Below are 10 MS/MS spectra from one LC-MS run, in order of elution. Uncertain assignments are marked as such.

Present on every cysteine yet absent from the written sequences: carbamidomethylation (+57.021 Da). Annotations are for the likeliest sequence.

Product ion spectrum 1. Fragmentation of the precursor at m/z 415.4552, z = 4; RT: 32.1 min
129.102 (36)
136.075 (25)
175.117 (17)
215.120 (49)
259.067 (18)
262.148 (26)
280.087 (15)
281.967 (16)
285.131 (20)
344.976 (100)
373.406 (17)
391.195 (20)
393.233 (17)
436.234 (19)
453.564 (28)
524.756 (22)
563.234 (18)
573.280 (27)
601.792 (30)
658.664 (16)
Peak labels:
y1 +R: 175.117
y2 +S: 262.148
y3 +E: 391.195
y5 +GD: 563.234
y9++: 524.756
y10++ +P: 573.280
y11++ +G: 601.792
immonium Y: 136.075
Shortlist:
1. RYHGPERTVGDESR - 0.99

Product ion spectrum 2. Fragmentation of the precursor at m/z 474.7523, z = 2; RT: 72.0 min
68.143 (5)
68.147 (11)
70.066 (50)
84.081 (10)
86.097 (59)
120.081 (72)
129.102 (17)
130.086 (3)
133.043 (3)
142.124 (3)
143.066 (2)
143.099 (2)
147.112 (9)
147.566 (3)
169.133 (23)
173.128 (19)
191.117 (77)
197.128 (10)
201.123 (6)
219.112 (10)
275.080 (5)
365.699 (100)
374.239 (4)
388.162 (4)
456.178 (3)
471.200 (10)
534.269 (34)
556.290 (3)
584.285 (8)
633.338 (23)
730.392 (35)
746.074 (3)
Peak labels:
y1 +K: 147.112
y3 +NL: 374.239
y4 +C: 534.269
y5 +V: 633.338
y6 +P: 730.392
y6++: 365.699
b2 +AF: 219.112
y1-H2O: 129.102
y1-NH3: 130.086
a2: 191.117
int(PV-CO): 169.133
int(PV): 197.128
int(CN): 275.080
int(CNL): 388.162
int(PVCN): 471.200
int(PVCNL): 584.285
immonium P: 70.066
immonium K-NH3: 84.081
immonium L/I: 86.097
immonium F: 120.081
immonium C(cam): 133.043
Shortlist:
1. AFPVCNLK - 0.99

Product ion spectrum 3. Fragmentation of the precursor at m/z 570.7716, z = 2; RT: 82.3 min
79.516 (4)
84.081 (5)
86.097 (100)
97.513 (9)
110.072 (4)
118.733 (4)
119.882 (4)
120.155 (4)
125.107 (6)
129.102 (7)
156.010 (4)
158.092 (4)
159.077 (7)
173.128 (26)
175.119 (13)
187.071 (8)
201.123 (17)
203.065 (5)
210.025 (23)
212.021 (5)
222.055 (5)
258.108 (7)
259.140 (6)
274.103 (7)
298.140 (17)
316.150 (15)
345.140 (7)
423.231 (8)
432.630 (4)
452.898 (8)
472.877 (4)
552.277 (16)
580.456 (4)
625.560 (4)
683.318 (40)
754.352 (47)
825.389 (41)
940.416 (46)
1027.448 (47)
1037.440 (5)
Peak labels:
y1 +R: 175.119
y3 +FT: 423.231
y4 +E: 552.277
y5 +M: 683.318
y6 +A: 754.352
y7 +A: 825.389
y8 +D: 940.416
y9 +S: 1027.448
b2 +LS: 201.123
b3 +D: 316.150
y1-NH3: 158.092
y2-NH3: 259.140
b3-H2O: 298.140
a2: 173.128
int(DA-CO): 159.077
int(DA): 187.071
int(SD): 203.065
int(DAA): 258.108
int(SDA): 274.103
int(SDAA): 345.140
immonium L/I: 86.097
Shortlist:
1. LSDAAMEFTR - 0.99

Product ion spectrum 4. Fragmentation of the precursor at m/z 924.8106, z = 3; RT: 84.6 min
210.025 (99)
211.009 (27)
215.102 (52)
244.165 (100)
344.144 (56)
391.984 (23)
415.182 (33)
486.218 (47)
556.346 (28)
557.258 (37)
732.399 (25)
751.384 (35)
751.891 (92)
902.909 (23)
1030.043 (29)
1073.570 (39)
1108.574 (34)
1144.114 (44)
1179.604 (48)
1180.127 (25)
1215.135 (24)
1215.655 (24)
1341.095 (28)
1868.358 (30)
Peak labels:
y2 +PK: 244.165
y23++: 1108.574
y24++ +A: 1144.114
y25++ +A: 1179.604
y26++ +A: 1215.135
b2 +DV: 215.102
b3 +E: 344.144
b4 +A: 415.182
b5 +A: 486.218
b6 +A: 557.258
Shortlist:
1. DVEAAAASGSARSSAAAEAAQTKVQSIPK - 0.60

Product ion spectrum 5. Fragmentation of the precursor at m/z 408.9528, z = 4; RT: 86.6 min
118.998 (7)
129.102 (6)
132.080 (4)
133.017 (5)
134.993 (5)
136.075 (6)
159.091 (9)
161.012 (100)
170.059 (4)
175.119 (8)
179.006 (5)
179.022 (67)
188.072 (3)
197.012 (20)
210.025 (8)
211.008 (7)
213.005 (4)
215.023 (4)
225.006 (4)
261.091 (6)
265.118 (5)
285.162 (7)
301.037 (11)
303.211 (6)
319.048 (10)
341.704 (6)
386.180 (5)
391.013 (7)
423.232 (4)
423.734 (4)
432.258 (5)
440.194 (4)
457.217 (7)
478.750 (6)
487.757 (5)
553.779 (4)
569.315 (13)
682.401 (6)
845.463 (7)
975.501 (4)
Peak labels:
y1 +R: 175.119
y2 +K: 303.211
y3 +E: 432.258
y4 +H: 569.315
y4++: 285.162
y5 +L: 682.401
y5++: 341.704
y6 +Y: 845.463
y6++: 423.232
y7++ +E: 487.757
b3 +WAQ: 386.180
b4 +A: 457.217
y7-H2O++: 478.750
b4-NH3: 440.194
immonium Y: 136.075
immonium W: 159.091
Shortlist:
1. WAQAAMEYLHEKR - 0.99

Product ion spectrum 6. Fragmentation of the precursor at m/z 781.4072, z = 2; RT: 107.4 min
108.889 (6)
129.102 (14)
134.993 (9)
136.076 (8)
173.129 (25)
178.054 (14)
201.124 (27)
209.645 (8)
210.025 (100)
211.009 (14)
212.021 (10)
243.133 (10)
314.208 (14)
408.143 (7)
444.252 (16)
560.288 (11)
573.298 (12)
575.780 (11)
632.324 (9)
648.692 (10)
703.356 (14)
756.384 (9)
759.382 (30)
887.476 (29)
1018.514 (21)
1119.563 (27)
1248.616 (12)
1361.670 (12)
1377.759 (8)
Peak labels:
y4: 444.252
y5 +E: 573.298
y6 +W: 759.382
y7 +K: 887.476
y8 +M: 1018.514
y9 +T: 1119.563
y9++: 560.288
y10 +E: 1248.616
y11 +L: 1361.670
b2 +SL: 201.124
b3 +L: 314.208
a2: 173.129
int(LE): 243.133
Shortlist:
1. SLLETMKWEATPR - 0.99

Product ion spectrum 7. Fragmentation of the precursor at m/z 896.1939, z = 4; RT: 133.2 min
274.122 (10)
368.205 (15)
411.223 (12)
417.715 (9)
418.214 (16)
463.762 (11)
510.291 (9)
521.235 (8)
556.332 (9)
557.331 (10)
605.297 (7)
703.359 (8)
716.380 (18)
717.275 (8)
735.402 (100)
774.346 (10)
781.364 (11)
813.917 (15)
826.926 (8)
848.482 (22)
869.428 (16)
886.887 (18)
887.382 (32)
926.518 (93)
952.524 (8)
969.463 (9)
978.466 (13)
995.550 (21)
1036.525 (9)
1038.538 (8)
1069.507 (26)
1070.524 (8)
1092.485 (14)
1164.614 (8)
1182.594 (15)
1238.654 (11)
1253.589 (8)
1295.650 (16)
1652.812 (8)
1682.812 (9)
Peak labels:
y3 +TYK: 411.223
y4 +V: 510.291
y6 +PQ: 735.402
y6++: 368.205
y7 +L: 848.482
y8 +F: 995.550
y10 +DQ: 1238.654
y11 +G: 1295.650
y14++ +PSF: 813.917
b2 +LC: 274.122
b7: 774.346
b16: 1652.812
b16++: 826.926
b19++ +MGD: 978.466
b21++ +PS: 1070.524
b8-H2O: 869.428
b13-H2O++: 703.359
b19-H2O++: 969.463
Shortlist:
1. LCTGENVLPRVPSTAGMGDPSFGDQFLPQVTYK - 0.90

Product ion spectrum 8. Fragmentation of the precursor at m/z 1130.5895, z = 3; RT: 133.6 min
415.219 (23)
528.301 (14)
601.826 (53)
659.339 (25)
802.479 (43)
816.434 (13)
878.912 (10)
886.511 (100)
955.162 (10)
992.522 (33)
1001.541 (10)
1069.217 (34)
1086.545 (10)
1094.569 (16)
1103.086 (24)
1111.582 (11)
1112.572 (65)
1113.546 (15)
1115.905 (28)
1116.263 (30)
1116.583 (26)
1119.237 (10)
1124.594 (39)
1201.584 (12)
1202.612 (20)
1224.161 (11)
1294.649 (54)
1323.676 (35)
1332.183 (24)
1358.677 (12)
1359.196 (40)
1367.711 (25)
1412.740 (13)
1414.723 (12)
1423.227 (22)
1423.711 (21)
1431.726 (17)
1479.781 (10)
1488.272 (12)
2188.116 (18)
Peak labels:
y7: 802.479
y10++ +RED: 601.826
y11++ +D: 659.339
y19++: 1103.086
y21++ +LE: 1224.161
y23++ +SE: 1332.183
y24++ +A: 1367.711
y25++ +Q: 1431.726
y26++ +L: 1488.272
y28+++ +TE: 1069.217
b4: 415.219
b5 +L: 528.301
b14: 1414.723
b20: 2188.116
b20++: 1094.569
b23++ +RED: 1294.649
y23-NH3++: 1323.676
y24-H2O++: 1358.677
y24-NH3++: 1359.196
y25-NH3++: 1423.227
y26-NH3++: 1479.781
precursor-H2O+++: 1124.594
Shortlist:
1. AITELQASELEGATIFLREDREDTVLVNTR - 0.90

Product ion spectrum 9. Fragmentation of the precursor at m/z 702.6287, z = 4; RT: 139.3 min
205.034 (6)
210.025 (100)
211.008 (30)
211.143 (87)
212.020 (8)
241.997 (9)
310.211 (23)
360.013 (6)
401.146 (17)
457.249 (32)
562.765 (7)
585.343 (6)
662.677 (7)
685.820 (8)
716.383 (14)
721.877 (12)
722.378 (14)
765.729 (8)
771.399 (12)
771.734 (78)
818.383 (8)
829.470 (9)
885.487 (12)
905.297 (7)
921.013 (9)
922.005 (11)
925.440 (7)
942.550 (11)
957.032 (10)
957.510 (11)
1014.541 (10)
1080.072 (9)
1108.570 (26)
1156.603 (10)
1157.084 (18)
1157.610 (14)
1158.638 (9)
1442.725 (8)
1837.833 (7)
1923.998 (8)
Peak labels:
y4: 457.249
y5 +K: 585.343
y6 +M: 716.383
y7 +L: 829.470
y8 +L: 942.550
y10 +TD: 1158.638
y12++ +HF: 721.877
y15++ +TLI: 885.487
y16++ +A: 921.013
y21++: 1156.603
y21+++: 771.399
y12++ isotope: 722.378
Shortlist:
1. SVPLVPGMDAATLIHFTDLLMKPGQR - 0.90

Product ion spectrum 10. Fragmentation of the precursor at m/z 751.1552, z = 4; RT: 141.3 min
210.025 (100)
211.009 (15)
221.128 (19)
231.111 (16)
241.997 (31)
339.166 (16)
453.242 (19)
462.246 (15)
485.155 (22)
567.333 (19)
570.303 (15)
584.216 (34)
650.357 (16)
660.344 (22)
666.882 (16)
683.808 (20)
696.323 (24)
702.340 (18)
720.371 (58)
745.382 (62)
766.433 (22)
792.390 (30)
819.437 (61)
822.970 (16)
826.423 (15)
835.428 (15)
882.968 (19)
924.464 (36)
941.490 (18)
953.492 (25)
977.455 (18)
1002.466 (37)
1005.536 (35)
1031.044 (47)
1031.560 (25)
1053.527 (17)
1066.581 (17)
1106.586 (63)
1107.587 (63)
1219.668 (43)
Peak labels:
y6: 720.371
y7 +V: 819.437
y9 +SV: 1005.536
y10 +T: 1106.586
y11 +L: 1219.668
y12++ +L: 666.882
y14++ +AQ: 766.433
y15++ +L: 822.970
b15++: 835.428
b15-H2O++: 826.423
b16-H2O++: 882.968
y10 isotope: 1107.587
Shortlist:
1. QKENVLNVPSM(ox)TLAQLLTSVVGEMQKK - 0.90

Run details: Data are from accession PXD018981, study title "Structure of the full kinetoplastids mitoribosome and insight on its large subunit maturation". Species listed for the study: Leishmania tarentolae and Trypanosoma cruzi cruzi. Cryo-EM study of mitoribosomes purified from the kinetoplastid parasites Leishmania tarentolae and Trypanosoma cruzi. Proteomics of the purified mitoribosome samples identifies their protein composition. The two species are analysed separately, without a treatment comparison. Proteins precipitated in cold ammonium acetate/methanol, digested with trypsin, analysed by nanoLC-MS/MS on a Q Exactive Plus with EASY-nanoLC 1000, label-free. Peptides were generated by digestion with trypsin.